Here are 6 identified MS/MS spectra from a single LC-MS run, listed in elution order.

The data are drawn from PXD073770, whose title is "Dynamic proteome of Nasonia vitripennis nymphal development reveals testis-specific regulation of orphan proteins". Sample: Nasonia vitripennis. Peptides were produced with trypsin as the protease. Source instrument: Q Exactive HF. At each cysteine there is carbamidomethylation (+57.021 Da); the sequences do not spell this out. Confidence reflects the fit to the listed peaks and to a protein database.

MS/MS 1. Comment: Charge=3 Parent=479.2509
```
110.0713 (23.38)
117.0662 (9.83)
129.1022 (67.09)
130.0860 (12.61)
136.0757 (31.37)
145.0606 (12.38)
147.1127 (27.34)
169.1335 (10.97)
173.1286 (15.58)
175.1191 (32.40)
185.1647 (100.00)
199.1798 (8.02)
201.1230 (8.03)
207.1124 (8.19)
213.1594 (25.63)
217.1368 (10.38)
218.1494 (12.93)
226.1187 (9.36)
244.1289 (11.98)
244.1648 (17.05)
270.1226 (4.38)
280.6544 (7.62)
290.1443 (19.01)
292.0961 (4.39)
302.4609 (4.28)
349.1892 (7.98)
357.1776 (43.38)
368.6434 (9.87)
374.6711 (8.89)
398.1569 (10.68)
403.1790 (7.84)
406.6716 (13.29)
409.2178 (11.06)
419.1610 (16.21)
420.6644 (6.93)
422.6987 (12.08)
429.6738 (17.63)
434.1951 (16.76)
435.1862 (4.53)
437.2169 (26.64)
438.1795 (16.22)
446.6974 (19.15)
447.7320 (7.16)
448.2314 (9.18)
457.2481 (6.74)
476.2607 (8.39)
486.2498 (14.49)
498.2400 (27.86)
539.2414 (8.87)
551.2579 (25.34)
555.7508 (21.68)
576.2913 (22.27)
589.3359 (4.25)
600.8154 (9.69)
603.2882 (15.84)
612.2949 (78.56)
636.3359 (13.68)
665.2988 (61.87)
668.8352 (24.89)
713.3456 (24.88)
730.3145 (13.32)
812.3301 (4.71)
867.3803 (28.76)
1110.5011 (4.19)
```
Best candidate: VIIDKHEDHMAK 99%
Calculated mass: 1434.7289 Da
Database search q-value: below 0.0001
Order taken from the database: E7-D8
Marked peaks:
mz,ion
110.07,immonium H
129.10,y1-H2O
130.09,y1-NH3
147.11,y1
185.16,a2
201.12,y2-NH3
213.16,b2
218.15,y2
349.19,y3
434.20,y7++
486.25,y4
498.24,y8++
555.75,y9++
603.29,y10-H2O++
612.29,y10++
668.84,y11++
730.31,y6
867.38,y7
1110.50,y9
Probably mixed in: SGM[Oxidation]NNFDR, charge 2, m/z 478.70; its peaks: b2 145.06, y1 175.12, y2 290.14, b3 292.10, y3 437.22, y4 551.26, y5 665.30, y6 812.33

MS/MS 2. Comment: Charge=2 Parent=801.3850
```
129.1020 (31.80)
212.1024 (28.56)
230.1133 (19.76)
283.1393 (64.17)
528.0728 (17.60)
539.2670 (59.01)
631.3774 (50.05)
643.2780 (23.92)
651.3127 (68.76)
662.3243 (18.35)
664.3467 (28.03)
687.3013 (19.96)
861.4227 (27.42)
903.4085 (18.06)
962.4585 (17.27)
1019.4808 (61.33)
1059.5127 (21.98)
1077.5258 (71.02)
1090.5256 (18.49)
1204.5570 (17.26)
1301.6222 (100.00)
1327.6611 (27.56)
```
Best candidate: GATAPNAGTGAASSAQNR 90%
Calculated mass: 1600.7554 Da
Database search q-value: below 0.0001
Order taken from the database: G1-T3, G10-A12, S13-R18
Marked peaks:
mz,ion
212.10,b3-H2O
230.11,b3
283.14,b4-H2O
651.31,y14++
662.32,y6
861.42,y9
962.46,y10
1019.48,y11
1090.53,y12
1204.56,y13
1301.62,y14

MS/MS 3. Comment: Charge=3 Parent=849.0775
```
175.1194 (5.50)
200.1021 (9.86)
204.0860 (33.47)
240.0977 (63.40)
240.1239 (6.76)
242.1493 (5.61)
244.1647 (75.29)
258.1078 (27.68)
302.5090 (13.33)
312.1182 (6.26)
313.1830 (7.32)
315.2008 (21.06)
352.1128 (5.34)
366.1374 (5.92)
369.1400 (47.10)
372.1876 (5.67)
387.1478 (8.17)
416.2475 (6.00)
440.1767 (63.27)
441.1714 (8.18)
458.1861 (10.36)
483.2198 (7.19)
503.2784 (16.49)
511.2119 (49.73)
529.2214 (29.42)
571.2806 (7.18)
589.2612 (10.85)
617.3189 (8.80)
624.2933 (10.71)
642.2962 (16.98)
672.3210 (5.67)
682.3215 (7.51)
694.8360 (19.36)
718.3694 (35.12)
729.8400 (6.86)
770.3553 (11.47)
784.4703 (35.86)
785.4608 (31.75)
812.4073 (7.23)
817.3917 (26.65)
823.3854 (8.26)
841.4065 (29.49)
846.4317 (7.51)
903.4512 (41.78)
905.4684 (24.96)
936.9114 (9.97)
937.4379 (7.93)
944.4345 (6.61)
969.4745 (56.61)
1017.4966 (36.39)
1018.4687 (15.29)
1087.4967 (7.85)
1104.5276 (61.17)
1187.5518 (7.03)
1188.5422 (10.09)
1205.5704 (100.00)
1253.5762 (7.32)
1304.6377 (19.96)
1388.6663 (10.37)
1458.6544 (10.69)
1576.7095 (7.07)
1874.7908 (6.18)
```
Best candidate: EQEAALQAQTGNVTSNGQTNSTAPK 99%
Calculated mass: 2544.2052 Da
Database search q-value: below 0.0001
Order taken from the database: E1-Q2, L6-Q7, T10-N12, P24-K25
Marked peaks:
mz,ion
200.10,QA internal
240.10,b2-H2O
242.15,LQ internal
244.16,y2
258.11,b2
313.18,ALQ internal
315.20,y3
369.14,b3-H2O
372.19,TGNV internal
387.15,b3
416.25,y4
440.18,b4-H2O
458.19,b4
503.28,y5
511.21,b5-H2O
529.22,b5
617.32,y6
624.29,b6-H2O
718.37,y7
729.84,y15-NH3++
770.36,b7
823.39,b8-H2O
841.41,b8
846.43,y8
903.45,y9
969.47,b9
1017.50,y10
1087.50,y11-NH3
1104.53,y11
1187.55,y12-H2O
1188.54,y12-NH3
1205.57,y12
1304.64,y13
1458.65,y15-NH3

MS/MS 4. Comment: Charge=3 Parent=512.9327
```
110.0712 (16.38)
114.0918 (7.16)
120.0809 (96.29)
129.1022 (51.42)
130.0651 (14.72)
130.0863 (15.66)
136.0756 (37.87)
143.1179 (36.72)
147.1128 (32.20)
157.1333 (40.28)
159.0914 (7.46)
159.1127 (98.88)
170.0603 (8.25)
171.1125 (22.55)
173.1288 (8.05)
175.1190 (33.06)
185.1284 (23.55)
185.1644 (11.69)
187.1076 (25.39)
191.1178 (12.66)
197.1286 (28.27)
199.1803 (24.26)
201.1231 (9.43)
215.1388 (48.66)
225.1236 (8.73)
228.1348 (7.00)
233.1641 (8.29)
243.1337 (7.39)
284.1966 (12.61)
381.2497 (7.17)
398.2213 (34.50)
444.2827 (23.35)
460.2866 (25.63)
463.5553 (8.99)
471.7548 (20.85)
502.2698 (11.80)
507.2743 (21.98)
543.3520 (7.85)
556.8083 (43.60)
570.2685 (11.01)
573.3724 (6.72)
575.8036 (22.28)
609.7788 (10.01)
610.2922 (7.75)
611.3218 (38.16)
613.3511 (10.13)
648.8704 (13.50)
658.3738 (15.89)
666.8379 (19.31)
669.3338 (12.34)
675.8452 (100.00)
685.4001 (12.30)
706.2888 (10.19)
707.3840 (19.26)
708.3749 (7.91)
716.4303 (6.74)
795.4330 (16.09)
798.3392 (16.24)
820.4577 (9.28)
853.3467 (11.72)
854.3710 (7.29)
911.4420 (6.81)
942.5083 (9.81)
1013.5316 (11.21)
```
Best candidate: SVEAFMEEAIVRR 90%
Calculated mass: 1535.7766 Da
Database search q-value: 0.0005
Order taken from the database: S1-V2, M6-R12
Marked peaks:
mz,ion
120.08,immonium F
159.11,a2
175.12,y1
187.11,b2
284.20,AIV internal
502.27,y8++
575.80,y9++
611.32,y10++
666.84,y11-H2O++
675.85,y11++

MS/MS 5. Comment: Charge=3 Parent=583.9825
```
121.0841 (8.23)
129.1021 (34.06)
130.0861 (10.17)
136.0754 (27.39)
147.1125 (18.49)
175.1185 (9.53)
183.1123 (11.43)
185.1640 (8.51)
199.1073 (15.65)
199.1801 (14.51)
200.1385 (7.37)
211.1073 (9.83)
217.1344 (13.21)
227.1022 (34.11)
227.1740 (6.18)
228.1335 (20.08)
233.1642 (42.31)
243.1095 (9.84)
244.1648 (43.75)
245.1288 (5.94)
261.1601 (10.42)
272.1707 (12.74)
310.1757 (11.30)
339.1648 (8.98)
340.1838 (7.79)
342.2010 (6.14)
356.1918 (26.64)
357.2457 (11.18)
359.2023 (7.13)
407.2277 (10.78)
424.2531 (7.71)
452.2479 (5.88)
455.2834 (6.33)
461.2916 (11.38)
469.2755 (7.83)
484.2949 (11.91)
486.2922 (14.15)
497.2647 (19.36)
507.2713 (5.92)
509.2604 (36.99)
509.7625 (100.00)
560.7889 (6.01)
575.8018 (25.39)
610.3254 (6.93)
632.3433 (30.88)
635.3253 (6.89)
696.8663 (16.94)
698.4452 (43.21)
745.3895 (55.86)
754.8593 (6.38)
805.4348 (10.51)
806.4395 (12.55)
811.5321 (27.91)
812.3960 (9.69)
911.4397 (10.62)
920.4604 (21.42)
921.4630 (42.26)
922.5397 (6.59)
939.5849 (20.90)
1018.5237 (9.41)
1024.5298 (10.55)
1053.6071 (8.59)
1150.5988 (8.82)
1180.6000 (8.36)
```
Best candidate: LFPEIPRPFNTQYK 90%
Calculated mass: 1748.9250 Da
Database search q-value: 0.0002
Order taken from the database: L1-F2, P6-Q12
Marked peaks:
mz,ion
129.10,y1-H2O
130.09,y1-NH3
136.08,immonium Y
147.11,y1
211.11,y3-NH3++
233.16,a2
261.16,b2
310.18,y2
340.18,PEI internal
497.26,y12+++
575.80,y9++
632.34,y10++
696.87,y11++
745.39,y12++
1150.60,y9
Probably mixed in: LNQLLVELPK, charge 2, m/z 583.86; its peaks: b2 228.13, y2 244.16, b3 356.19, b4 469.28, y4 486.29, y6 698.45, y7 811.53, y8 939.58

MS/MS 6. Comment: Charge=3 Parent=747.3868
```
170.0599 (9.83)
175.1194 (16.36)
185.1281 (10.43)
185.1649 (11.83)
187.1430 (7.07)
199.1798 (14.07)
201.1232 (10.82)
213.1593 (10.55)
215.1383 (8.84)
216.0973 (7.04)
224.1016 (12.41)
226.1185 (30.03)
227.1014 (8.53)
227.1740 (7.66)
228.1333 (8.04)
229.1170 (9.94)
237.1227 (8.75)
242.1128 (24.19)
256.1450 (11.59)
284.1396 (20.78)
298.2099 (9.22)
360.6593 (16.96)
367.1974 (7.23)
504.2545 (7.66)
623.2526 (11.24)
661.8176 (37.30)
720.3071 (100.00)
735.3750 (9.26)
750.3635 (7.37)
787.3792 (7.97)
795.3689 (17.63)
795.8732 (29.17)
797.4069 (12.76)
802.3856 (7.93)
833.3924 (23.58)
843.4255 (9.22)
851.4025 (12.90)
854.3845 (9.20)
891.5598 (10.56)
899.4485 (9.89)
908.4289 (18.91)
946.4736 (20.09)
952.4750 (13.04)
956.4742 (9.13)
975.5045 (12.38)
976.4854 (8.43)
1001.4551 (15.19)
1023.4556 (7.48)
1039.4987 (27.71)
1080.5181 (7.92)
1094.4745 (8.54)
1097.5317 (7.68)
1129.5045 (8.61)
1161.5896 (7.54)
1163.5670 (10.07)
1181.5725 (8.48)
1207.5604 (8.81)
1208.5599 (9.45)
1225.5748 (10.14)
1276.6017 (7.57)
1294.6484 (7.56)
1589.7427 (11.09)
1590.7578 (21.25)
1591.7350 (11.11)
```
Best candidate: ALIAEGQNPGETLIIPSGGSCR 90%
Calculated mass: 2239.1267 Da
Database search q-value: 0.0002
Order taken from the database: A1-L2, A4-G6, Q7-N8, P9-E11, S17-C21
Marked peaks:
mz,ion
175.12,y1
185.13,b2
224.10,PSG-H2O internal
242.11,PSG internal
298.21,b3
360.66,y7++
623.25,y6
720.31,y7
797.41,b8
833.39,y8
843.43,y16++
946.47,y9
1080.52,b11
1163.57,b12-H2O
1181.57,b12
1294.65,b13